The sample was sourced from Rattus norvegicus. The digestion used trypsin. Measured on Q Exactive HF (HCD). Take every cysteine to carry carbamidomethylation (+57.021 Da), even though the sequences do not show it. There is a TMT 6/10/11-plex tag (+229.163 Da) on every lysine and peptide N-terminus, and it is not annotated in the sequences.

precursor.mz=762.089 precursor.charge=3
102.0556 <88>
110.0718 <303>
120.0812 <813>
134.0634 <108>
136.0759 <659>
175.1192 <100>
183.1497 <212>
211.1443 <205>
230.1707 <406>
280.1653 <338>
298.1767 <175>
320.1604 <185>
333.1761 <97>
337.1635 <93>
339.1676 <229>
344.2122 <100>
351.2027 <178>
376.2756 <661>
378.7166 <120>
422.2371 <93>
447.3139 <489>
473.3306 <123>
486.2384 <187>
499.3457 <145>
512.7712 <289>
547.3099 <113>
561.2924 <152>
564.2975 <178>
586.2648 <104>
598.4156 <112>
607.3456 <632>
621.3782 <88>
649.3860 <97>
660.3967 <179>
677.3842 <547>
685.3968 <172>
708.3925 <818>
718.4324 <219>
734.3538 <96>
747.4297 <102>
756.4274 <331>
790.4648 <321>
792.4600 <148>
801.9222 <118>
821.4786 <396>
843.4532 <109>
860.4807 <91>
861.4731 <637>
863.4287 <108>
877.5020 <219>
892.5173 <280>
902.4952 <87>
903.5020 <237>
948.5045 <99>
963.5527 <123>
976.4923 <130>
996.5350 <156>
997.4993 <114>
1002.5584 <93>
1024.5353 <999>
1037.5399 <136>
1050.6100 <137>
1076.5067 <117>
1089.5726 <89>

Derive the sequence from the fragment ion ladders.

Taking the precursor at m/z 762.089 with its charge of 3+, we get a neutral mass of 2283.245 Da.

From the C-terminus, the y series, with water plus one proton (19.018) as its origin:
y1 376.2756: +357.2578 = K(+229.16)
y2 447.3139: +71.0383 = A
y3 607.3456: +160.0317 = C(+57.02)
y4 708.3925: +101.0469 = T
y5 821.4786: +113.0861 = L/I
y6 892.5173: +71.0387 = A
y7 963.5527: +71.0354 = A
Step from the last y ion to MH+: 1320.70 = an unread stretch

b ions read from the N-terminal end; the starting point is a proton (1.007):
b? 547.3099: +546.3026 = possibly M + W, after taking off the terminal +229.16 (order not shown)
b? 660.3967: +113.0868 = L/I
b? 747.4297: +87.0330 = S
b? 861.4731: +114.0434 = N
b? 1024.5353: +163.0622 = Y

Given the precursor mass, the b ion at 1024.5353 and the y ion at 963.5527 break bonds that are 297.17 apart: an unread stretch

Putting the steps together: {546.3026}LSNY{297.17}AALTCAK. This is not a full sequence. Each L may be isoleucine.

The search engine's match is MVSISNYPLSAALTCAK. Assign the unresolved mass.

The gap of 546.3026 is (tmt)-MVS, calculated 546.304.
The gap of 297.17 is PLS, calculated 297.169.
Calculated mass 2283.237 Da; observed 2283.245 Da.

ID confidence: 99%
Marked peaks:
1024.5353  b7
708.3925  y4
376.2756  y1
136.0759  Y immonium
861.4731  b6
607.3456  y3
447.3139  y2
230.1707  intact tag
821.4786  y5
280.1653  PLS-H2O internal
892.5173  y6
183.1497  PL-CO internal
211.1443  PL internal
660.3967  b4
298.1767  PLS internal
996.5350  a7
963.5527  y7
547.3099  b3
747.4297  b5